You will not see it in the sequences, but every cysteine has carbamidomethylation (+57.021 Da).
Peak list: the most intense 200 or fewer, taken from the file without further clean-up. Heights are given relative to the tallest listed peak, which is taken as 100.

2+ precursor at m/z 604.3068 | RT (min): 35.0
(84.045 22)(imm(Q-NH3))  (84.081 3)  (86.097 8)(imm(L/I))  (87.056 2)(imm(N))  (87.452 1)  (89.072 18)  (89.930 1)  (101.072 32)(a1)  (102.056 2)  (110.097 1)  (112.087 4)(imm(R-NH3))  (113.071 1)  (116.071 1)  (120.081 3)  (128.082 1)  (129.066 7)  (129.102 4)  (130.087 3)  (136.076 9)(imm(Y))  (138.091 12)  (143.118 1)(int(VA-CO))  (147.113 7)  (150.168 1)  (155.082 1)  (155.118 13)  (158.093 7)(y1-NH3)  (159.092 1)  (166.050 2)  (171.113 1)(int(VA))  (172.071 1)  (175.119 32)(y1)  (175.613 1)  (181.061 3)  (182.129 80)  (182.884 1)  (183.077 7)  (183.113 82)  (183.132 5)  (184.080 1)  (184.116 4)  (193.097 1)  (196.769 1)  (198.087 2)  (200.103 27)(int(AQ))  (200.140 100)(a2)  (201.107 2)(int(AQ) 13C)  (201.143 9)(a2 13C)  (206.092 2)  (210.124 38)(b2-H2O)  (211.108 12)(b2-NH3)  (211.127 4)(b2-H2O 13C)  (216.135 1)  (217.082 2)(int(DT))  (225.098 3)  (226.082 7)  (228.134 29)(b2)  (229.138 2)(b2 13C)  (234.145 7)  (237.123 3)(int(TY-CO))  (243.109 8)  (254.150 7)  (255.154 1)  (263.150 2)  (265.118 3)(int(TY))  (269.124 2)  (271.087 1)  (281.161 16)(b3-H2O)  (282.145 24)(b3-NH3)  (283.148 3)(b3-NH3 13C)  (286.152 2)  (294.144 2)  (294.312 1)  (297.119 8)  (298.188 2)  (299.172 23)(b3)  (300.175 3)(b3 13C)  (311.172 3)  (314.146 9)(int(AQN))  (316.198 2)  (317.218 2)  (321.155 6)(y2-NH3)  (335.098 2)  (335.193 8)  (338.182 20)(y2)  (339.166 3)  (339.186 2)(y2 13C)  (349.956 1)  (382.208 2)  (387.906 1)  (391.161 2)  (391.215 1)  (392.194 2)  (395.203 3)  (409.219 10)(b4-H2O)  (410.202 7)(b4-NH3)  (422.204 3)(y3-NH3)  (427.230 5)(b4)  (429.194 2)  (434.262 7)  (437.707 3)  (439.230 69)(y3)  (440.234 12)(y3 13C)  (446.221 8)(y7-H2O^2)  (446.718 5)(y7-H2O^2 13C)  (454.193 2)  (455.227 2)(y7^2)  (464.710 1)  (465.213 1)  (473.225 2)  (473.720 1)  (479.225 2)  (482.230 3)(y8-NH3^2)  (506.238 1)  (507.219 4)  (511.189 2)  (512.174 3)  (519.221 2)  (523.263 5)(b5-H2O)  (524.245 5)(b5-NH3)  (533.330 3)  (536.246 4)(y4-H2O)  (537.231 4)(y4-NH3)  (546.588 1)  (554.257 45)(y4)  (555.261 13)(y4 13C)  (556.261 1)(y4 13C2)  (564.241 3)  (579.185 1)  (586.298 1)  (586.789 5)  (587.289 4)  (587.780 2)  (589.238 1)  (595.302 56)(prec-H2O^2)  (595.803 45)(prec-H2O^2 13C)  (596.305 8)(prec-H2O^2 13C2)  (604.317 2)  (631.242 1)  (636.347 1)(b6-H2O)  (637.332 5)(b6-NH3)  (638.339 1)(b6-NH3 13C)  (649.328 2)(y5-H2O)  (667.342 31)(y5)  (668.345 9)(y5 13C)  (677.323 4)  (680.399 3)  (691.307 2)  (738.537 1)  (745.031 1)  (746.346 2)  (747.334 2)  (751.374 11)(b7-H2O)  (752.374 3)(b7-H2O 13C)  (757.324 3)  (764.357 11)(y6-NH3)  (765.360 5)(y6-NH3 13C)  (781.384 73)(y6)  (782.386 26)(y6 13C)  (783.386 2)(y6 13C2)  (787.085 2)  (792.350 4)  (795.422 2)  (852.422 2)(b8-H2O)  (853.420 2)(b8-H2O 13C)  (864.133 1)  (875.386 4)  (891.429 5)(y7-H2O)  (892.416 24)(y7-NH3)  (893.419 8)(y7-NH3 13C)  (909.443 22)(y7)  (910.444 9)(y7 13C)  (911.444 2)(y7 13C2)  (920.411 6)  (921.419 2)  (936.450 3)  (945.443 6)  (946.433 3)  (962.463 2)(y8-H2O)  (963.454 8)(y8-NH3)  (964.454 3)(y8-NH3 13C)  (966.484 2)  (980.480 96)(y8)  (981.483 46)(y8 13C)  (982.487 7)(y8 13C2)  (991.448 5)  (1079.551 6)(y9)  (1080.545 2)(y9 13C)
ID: QVAQNLDTYR
Match probability: 0.99
Calculated monoisotopic mass: 1206.5993 Da
Mass error: -0.2 ppm
Share of listed intensity explained: 71%
Bonds covered: 9 of 9
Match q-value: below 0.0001
Likely interfering peptide: QNGNDFVVTSK/2 at m/z 604.80, with y1 = 147.113, y2 = 234.145, b2 = 243.109, y3 = 335.193, y4 = 434.262, y5 = 533.330, y6 = 680.399, y7 = 795.422, y9 = 966.484

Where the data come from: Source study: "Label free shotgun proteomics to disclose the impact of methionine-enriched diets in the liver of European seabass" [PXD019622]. The material is from Dicentrarchus labrax. Proteolytic enzyme: trypsin. The instrument used was Q Exactive.